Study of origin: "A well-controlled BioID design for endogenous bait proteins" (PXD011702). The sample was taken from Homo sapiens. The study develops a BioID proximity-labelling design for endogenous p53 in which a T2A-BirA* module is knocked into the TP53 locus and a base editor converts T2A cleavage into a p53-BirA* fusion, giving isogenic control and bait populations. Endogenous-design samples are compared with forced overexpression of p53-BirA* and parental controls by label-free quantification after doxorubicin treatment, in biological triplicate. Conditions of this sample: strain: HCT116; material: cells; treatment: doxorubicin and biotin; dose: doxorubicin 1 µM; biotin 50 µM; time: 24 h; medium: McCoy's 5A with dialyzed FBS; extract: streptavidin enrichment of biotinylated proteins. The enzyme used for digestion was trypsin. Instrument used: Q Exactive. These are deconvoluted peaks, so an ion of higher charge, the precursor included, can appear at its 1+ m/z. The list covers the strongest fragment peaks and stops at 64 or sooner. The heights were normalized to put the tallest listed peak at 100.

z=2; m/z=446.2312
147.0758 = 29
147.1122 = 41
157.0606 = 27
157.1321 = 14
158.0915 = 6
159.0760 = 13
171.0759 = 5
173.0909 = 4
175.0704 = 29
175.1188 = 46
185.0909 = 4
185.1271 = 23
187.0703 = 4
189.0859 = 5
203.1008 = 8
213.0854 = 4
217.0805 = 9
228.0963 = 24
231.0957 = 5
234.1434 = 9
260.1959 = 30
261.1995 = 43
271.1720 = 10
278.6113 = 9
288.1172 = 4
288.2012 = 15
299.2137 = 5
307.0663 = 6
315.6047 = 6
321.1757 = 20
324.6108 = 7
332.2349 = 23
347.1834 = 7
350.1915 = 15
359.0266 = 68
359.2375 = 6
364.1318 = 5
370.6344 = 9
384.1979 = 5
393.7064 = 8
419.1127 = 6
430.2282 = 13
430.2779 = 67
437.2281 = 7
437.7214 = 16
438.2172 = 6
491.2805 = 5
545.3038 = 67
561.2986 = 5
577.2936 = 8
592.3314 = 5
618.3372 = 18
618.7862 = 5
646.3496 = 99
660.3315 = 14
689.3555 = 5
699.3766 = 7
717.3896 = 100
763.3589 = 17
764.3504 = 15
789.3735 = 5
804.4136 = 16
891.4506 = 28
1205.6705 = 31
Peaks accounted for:
mz,ion
717.3896,y(7)
646.3496,y(6)
430.2779,y(4)
545.3038,y(5)
175.1188,y(1)
147.0758,a(2)
175.0704,b(2)
891.4506,p
157.0606,b(2)-H2O
228.0963,b(3)-H2O
185.1271,internal AI
437.7214,p-NH3++
804.4136,y(8)
288.2012,y(2)
350.1915,y(7)-H2O++
157.1321,internal AI-CO
159.0760,internal SA
271.1720,y(2)-NH3
217.0805,internal TD
393.7064,y(8)-H2O++
699.3766,y(7)-H2O
437.2281,p-H2O++
359.2375,y(3)
158.0915,y(1)-NH3
189.0859,internal TD-CO
288.1172,internal ATD
187.0703,internal DA
173.0909,internal AT
Candidates: {"SSATDAAIR": 0.99}
Chemical formula: C35H62N12O15 | Precursor mass error: +2.3 ppm | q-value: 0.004 | Neutral mass: 890.448 Da | Specificity: one end was not made by the enzyme | Residues whose order the peaks leave open: none